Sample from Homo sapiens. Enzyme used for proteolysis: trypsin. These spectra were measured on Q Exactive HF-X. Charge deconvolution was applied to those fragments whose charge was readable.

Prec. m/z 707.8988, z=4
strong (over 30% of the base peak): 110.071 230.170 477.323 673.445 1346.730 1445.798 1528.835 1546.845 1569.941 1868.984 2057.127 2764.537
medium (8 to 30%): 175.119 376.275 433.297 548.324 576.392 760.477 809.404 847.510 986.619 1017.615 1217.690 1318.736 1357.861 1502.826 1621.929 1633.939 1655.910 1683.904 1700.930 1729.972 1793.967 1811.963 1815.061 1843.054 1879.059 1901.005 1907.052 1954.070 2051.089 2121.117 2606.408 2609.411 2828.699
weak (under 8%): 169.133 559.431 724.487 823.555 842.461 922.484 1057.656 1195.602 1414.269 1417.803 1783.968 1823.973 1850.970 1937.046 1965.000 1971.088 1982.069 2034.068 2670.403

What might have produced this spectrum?
- [TMT6plex]-HK[TMT6plex]VYAC[Carbamidomethyl]EVTHQGLSSPVTK[TMT6plex], 0.99

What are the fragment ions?
1346.730 b7, 673.445 y4, 1546.845 b9, 1868.984 b12, 110.071 imm H, 1445.798 b8, 1528.835 b9-H2O, 477.323 y2, 230.170 cleaved tag, 1811.963 b11, 376.275 y1, 847.510 y6, 760.477 y5, 1017.615 y8, 1793.967 b11-H2O, 2051.089 b14-H2O, 1655.910 a10, 1954.070 a13, 1318.736 a7, 1683.904 b10, 576.392 y3, 986.619 b4, 1217.690 b6, 1982.069 b13, 823.555 b3, 1850.970 b12-H2O, 842.461 b10(2+), 1417.803 a8, 1057.656 b5, 724.487 b2, 1783.968 a11